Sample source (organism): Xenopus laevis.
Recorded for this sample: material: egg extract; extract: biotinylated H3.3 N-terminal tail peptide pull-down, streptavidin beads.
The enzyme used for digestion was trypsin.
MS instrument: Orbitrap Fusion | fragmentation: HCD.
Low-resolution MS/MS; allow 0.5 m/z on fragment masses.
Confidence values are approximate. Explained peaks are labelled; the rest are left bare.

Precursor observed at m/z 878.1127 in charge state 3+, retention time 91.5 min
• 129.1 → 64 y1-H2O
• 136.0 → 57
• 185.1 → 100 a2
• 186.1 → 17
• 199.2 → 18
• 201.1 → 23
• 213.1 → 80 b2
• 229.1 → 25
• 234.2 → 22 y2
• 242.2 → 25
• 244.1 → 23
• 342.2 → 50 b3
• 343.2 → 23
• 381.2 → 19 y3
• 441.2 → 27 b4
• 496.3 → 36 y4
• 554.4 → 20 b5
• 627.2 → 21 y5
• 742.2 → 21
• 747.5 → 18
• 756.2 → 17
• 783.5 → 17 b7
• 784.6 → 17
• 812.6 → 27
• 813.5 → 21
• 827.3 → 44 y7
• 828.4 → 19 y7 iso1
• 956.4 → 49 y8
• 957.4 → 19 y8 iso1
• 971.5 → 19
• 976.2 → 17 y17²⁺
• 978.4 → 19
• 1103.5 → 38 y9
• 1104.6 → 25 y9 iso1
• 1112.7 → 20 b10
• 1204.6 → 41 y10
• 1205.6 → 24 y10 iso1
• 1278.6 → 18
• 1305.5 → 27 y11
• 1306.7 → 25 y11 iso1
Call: LVEVIKTPMTSQTTFESLMDFSK, 99%
Modifications: none; Formula: C117H190N26O38S2; Calculated mass: 2631.3176 Da; Backbone bonds with an ion: 16 of 22; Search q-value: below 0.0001; Species: Xenopus laevis; Measured neutral mass: 2631.316 Da